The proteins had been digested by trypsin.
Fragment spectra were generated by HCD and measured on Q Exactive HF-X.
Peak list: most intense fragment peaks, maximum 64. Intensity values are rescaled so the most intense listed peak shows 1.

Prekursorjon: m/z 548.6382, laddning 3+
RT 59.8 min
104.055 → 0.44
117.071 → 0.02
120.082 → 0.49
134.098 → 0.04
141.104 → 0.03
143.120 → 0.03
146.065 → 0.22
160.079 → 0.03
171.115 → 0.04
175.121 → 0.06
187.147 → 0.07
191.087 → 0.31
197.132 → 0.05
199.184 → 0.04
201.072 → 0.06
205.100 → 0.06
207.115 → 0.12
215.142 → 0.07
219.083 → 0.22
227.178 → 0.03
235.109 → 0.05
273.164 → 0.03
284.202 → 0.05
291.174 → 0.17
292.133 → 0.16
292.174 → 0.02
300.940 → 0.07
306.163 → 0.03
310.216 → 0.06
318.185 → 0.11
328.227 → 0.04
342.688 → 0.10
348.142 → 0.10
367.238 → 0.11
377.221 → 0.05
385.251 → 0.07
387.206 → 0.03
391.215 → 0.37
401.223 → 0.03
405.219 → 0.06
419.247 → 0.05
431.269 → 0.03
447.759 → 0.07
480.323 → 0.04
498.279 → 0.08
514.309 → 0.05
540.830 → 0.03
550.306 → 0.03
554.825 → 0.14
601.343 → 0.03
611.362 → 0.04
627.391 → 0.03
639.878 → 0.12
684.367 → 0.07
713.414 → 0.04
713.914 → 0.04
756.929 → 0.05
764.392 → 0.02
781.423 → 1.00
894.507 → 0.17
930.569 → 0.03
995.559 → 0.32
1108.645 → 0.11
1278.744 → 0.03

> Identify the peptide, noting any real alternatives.
  MSFGLLTLPHQLMR [99%]

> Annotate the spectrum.
- 175.121: y(1)
- 306.163: y(2)
- 419.247: y(3)
- 684.367: y(5)
- 342.688: y(5)(2+)
- 781.423: y(6)
- 391.215: y(6)(2+)
- 894.507: y(7)
- 447.759: y(7)(2+)
- 995.559: y(8)
- 498.279: y(8)(2+)
- 1108.645: y(9)
- 554.825: y(9)(2+)
- 611.362: y(10)(2+)
- 1278.744: y(11)
- 639.878: y(11)(2+)
- 713.414: y(12)(2+)
- 756.929: y(13)(2+)
- 219.083: b(2)
- 764.392: y(6)-NH3
- 201.072: b(2)-H2O
- 348.142: b(3)-H2O
- 191.087: a(2)
- 143.120: int(GL-CO)
- 171.115: int(GL)
- 187.147: int(LT-CO)
- 197.132: int(LT-H2O)
- 199.184: int(LL-CO)
- 205.100: int(FG)
- 207.115: int(SF-CO)
- 215.142: int(LT)
- 227.178: int(LL)
- 235.109: int(SF)
- 284.202: int(GLL)
- 292.133: int(SFG)
- 310.216: int(LLT-H2O)
- 318.185: int(FGL)
- 328.227: int(LLT)
- 385.251: int(GLLT)
- 405.219: int(SFGL)
- 431.269: int(FGLL)
- 104.055: immonium M
- 120.082: immonium F
- 713.914: y(12)(2+) isotope

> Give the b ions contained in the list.
b2.

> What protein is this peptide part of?
Ribosomal RNA large subunit methyltransferase H (rlmH, A0AB35G204, Leuconostoc gelidum), residues 125 to 138 (other genes whose proteins hold it: 1).

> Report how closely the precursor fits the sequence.
From the calculated m/z, 548.6302, an error of +14.6 ppm follows.

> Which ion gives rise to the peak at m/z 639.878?
m/z 639.878 is y(11)(2+): the last 11 residues (GLLTLPHQLMR), charge 2+.